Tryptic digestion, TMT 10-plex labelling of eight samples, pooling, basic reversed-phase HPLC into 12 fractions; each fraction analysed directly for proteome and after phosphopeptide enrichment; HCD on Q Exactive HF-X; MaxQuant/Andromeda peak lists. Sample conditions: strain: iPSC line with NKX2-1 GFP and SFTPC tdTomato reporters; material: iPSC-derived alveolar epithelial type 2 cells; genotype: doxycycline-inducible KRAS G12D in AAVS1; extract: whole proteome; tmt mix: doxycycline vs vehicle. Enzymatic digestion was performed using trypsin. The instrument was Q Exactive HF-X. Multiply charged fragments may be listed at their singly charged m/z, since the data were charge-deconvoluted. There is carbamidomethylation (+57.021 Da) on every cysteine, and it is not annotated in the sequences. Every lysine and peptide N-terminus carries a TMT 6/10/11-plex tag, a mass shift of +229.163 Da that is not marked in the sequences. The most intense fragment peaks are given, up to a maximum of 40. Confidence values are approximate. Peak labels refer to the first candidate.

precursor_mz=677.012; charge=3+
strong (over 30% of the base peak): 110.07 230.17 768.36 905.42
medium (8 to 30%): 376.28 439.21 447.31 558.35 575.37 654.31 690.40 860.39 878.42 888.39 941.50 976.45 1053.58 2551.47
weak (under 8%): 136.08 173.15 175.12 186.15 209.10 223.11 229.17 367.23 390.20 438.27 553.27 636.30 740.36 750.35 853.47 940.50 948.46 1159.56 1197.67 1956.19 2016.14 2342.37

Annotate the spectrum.
110.07 -> Imm-H, 136.08 -> Imm-Y, 209.10 -> int(HA), 230.17 -> cleaved tag, 376.28 -> y1, 390.20 -> b1, 447.31 -> y2, 553.27 -> b2, 558.35 -> y3-NH3, 575.37 -> y3, 636.30 -> b3-H2O, 654.31 -> b3, 690.40 -> y4, 740.36 -> a4, 750.35 -> b4-H2O, 768.36 -> b4, 853.47 -> y5, 888.39 -> b5-NH3, 905.42 -> b5, 940.50 -> y6, 941.50 -> y6+i, 948.46 -> a6, 976.45 -> b6, 1053.58 -> y7

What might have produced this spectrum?
CYTNHALSYDQAK (secure, 99%)

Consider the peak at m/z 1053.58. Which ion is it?
At m/z 1053.58: y7, corresponding to the last 7 residues (LSYDQAK), charge 1+.

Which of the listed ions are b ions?
b1, b2, b3, b4, b5 and b6.

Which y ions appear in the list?
y1, y2, y3, y4, y5, y6 and y7.

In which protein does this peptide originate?
Nuclease EXOG, mitochondrial (EXOG, Q9Y2C4), residues 76 to 88.